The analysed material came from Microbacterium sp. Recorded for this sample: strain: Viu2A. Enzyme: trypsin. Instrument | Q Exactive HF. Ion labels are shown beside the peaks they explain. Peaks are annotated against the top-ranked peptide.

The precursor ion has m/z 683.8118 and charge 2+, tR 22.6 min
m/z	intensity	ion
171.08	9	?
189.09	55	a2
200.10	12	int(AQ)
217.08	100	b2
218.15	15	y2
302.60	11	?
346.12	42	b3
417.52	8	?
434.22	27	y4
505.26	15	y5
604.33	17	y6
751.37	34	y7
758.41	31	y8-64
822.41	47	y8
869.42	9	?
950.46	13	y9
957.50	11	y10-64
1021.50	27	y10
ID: SEEAQAM(ox)VASEAK (prob. 99%)
Molecular formula: C54H91N15O24S | Calculated monoisotopic mass: 1365.6082 Da | Share of listed intensity explained: 92% | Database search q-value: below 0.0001